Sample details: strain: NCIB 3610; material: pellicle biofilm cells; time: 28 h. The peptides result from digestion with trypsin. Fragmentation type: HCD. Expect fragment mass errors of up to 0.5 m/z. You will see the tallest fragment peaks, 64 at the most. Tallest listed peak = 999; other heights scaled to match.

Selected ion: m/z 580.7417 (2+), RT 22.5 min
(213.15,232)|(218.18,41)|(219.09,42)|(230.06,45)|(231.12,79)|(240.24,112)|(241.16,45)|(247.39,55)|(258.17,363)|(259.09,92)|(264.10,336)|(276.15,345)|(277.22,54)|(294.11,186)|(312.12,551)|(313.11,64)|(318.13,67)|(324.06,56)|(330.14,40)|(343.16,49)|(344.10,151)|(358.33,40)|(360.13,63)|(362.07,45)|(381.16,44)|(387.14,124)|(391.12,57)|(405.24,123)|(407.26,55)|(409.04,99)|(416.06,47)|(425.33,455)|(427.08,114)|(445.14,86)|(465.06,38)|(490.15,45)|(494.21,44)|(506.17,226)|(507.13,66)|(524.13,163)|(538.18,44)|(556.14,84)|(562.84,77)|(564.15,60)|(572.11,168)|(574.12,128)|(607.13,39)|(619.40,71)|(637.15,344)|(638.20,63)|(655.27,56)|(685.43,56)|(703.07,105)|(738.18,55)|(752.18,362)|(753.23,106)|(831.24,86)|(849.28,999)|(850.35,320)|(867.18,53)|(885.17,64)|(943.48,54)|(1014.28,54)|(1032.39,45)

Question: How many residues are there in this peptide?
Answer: Length: 9 residues.

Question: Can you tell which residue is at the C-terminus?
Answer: K = lysine.

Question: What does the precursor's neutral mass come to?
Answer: Neutral mass = 2 × (m/z − 1.00728) = 1159.469 Da.

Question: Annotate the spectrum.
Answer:
276.15 y2 +EK
405.24 y3 +E
506.17 y4 +T
407.26 b3 +YQD
655.27 b5 +M(ox)T
1014.28 b8 +TEE
258.17 y2-H2O
387.14 y3-H2O
637.15 b5-H2O
738.18 b6-H2O
867.18 b7-H2O
264.10 a2
507.13 y4 isotope

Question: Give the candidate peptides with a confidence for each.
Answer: YQDM(ox)TTEEK
ID confidence: 98%
Other possibilities: none

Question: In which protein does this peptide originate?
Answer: DUF4942 domain-containing protein (B4122_1222, A0AAP1H992), residues 491 to 499.